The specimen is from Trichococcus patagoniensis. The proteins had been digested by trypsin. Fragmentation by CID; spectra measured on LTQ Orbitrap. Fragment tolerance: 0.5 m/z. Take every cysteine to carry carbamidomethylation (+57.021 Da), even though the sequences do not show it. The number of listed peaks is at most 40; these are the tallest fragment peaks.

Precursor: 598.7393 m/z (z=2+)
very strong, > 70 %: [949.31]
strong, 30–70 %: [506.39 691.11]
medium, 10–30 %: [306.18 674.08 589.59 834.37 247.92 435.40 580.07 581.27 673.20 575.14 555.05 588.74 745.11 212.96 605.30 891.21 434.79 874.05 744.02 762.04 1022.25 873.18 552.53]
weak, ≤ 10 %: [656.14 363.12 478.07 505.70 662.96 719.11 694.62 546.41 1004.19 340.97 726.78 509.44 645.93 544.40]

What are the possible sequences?
SCDDNVAEMR - 99%

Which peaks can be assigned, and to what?
- b_2, 247.92
- y_2, 306.18
- b_3, 363.12
- b_4, 478.07
- y_4, 506.39
- y_9-H2O²⁺, 546.41
- y_9²⁺, 555.05
- b_5-NH3, 575.14
- parent-H2O²⁺, 589.59
- y_5, 605.30
- b_6-H2O, 673.20
- b_6-NH3, 674.08
- b_6, 691.11
- y_6, 719.11
- b_7-NH3, 745.11
- b_7, 762.04
- y_7, 834.37
- b_8-H2O, 873.18
- b_8-NH3, 874.05
- b_8, 891.21
- y_8, 949.31
- b_9-H2O, 1004.19
- b_9, 1022.25

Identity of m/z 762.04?
Ion b_7 is the peak at m/z 762.04: the first 7 residues (SCDDNVA), charge 1+.